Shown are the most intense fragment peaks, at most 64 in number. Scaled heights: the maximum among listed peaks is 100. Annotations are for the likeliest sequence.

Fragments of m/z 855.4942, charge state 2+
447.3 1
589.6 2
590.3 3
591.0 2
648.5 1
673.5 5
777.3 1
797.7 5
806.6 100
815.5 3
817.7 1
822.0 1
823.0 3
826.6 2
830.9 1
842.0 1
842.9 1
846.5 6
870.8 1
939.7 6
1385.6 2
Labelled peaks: 447.3 [y2]; 673.5 [y4]; 590.3 [y6-H2O^2+]; 939.7 [b5-H3PO4]; 806.6 [precursor-H3PO4^2+]; 846.5 [precursor-H2O^2+]
Candidate: [+229.1629]-SPVK[+229.1629]S[+79.9663]PEAK[+229.1629]
Match probability: 95%
Not ruled out: n/a
PTMs: a TMT 6/10/11-plex tag on the N-terminus, a TMT 6/10/11-plex tag on K4, phosphorylation on S5 and a TMT 6/10/11-plex tag on K9 | Monoisotopic mass: 1708.9733 Da | Share of listed intensity explained: 82% | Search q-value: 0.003 | Source protein: Neurofilament medium polypeptide (Nefm, P08553) | Residues: 502-510 | Taxon: Mus musculus | Precursor neutral mass: 1708.974 Da | Order taken from the database: S1-S5, P6-E7, A8-K9

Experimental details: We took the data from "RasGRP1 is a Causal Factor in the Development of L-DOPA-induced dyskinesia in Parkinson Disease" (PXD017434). Sample source (organism): Mus musculus. Sample conditions: material: striatum; treatment: L-DOPA; extract: phosphopeptide enrichment (Fe-NTA). The protein sample was treated with trypsin for digestion. Instrument: Orbitrap Fusion; fragmentation: CID. The fragment scans are low resolution (about ±0.5 m/z).